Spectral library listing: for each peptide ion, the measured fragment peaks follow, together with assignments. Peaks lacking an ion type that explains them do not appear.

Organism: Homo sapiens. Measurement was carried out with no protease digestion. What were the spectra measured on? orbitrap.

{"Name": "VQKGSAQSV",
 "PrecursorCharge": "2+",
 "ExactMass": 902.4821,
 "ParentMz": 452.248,
 "msms": [[187.1083,22.3,"y2-H2O"],[200.1400,35.3,"a2"],[205.1190,100.0,"y2"],[211.1084,23.3,"b2-NH3"],[228.1350,48.6,"b2"],[315.1674,11.1,"y3-H2O"],[328.2354,10.2,"a3"],[344.1938,17.3,"int KGSA"],[500.2854,10.6,"b5"],[543.3245,13.3,"a6"],[571.3218,19.1,"b6"],[658.3541,9.7,"y7-H2O"],[659.3390,15.4,"y7-NH3"],[676.3635,45.5,"y7"],[699.3809,13.1,"b7"],[769.3839,11.6,"b8-NH3"],[786.4126,17.4,"b8"],[787.3989,19.6,"y8-NH3"]]}
ID confidence: confident

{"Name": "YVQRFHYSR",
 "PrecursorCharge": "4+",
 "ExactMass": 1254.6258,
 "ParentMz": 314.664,
 "msms": [[120.0811,8.0,"imm F"],[136.0761,100.0,"imm Y"],[175.1195,21.8,"y1"],[235.1449,3.6,"a2"],[245.1256,7.7,"b2-H2O"],[262.1518,24.0,"y2"],[285.1681,3.1,"int QR"],[384.2355,3.4,"int VQR"],[407.2051,2.9,"y3-H2O"],[424.7131,3.3,"y6-NH3++"],[425.2155,32.9,"y3"],[488.2504,6.1,"y7-H2O++"],[562.2770,14.3,"y4"],[569.2950,4.5,"int QRFH"],[709.3456,8.4,"y5"],[865.4420,14.9,"y6"],[976.4794,36.4,"b7-H2O"],[993.5073,90.7,"y7"],[1092.5701,14.7,"y8"]]}
ID confidence: confident

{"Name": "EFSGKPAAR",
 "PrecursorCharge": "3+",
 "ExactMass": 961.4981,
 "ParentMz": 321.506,
 "msms": [[120.0811,44.8,"imm F"],[141.1026,2.7,"int PA-CO"],[158.0929,3.5,"y1-NH3"],[169.0975,4.6,"int PA"],[175.1195,14.5,"y1"],[186.1242,16.2,"int GK"],[229.1308,2.3,"y2-NH3"],[240.1348,2.8,"int PAA"],[246.1569,3.8,"y2"],[249.1242,5.0,"a2"],[255.1458,2.0,"int SGK-H2O"],[259.1081,2.2,"b2-H2O"],[273.1562,1.3,"int SGK"],[300.1682,1.4,"y3-NH3"],[317.1942,9.4,"y3"],[396.2338,1.6,"y4-H2O"],[397.2200,6.7,"y4-NH3"],[414.2470,100.0,"y4"],[525.3152,2.7,"y5-NH3"],[542.3421,6.0,"y5"],[599.3632,3.0,"y6"],[686.3967,12.1,"y7"]]}
ID confidence: confident

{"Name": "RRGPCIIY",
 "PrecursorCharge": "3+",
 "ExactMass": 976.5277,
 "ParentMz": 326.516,
 "msms": [[136.0760,37.7,"imm Y"],[182.0816,19.0,"y1"],[185.6195,1.3,"b3++"],[234.1456,1.1,"b4++"],[277.1368,1.9,"b5-NH3++"],[353.2053,4.9,"b3-NH3"],[398.7350,1.1,"b7++"],[542.2990,25.7,"a5"],[553.2678,7.7,"b5-NH3"],[570.2933,91.4,"b5"],[655.3839,100.0,"a6"],[666.3517,4.3,"b6-NH3"],[683.3786,25.0,"b6"]]}
ID confidence: confident

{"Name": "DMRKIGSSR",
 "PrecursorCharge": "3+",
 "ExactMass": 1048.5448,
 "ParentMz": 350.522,
 "msms": [[157.1091,4.1,"y1-H2O"],[158.0929,7.6,"y1-NH3"],[175.1195,25.4,"y1"],[219.0804,11.3,"a2"],[245.1255,7.4,"y2-NH3"],[262.1521,8.2,"y2"],[313.6771,4.7,"b5-H2O++"],[388.1947,10.0,"y4-H2O"],[389.1786,3.4,"y4-NH3"],[403.1766,6.6,"b3"],[406.2057,100.0,"y4"],[416.2452,31.0,"int MRK"],[514.2455,3.5,"b4-NH3"],[519.2902,14.7,"y5"],[531.2721,32.0,"b4"],[616.3613,24.4,"a5"],[644.3527,8.7,"b5"],[786.4586,10.3,"y7-NH3"],[803.4852,11.6,"y7"],[934.5259,32.6,"y8"],[1049.5535,6.2,"precursor"]]}
ID confidence: confident